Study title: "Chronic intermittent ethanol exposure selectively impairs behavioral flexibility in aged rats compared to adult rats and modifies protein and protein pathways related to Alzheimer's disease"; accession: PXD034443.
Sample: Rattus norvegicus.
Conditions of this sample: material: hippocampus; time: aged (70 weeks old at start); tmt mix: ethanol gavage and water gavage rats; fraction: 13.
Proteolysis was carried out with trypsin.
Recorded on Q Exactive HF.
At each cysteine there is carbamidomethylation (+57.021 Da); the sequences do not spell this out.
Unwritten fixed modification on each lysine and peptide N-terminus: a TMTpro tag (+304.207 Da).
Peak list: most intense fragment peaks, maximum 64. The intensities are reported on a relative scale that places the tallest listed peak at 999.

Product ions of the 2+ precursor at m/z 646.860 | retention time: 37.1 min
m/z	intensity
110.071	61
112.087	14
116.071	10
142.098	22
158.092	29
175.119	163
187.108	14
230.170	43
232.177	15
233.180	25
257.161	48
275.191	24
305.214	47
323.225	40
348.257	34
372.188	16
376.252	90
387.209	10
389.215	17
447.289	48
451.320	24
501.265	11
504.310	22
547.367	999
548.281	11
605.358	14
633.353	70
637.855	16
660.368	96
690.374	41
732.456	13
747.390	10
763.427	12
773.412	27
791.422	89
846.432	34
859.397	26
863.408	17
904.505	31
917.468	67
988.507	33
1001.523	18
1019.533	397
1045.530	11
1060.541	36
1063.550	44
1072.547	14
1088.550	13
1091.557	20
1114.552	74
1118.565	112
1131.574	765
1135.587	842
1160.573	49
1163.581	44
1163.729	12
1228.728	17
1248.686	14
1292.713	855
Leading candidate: AAGEGTLDVR
ID confidence: almost certain
Formula: C48[13C]7H94N14[15N]2O19; Explained intensity: 40%; Bond coverage: 9 of 9; From protein: LRR binding FLII interacting protein 1 (Lrrfip1, A0A8I6A6Y5); Location: 518-527; Observed mass: 1291.705 Da
Fragment matches:
mz,ion
112.09,immonium R-NH3
158.09,y1-NH3+
175.12,y1+
257.16,y2-NH3+
305.21,cleaved tag
348.26,a1+
372.19,y3-NH3+
376.25,b1+
389.22,y3+
447.29,b2+
504.31,b3+
605.36,a4+
633.35,b4+
637.86,parent-H2O++
660.37,y6+
690.37,b5+
763.43,a6+
773.41,b6-H2O+
791.42,b6+
846.43,y8+
904.51,b7+
917.47,y9+
1001.52,b8-H2O+
1019.53,b8+
1292.71,parent+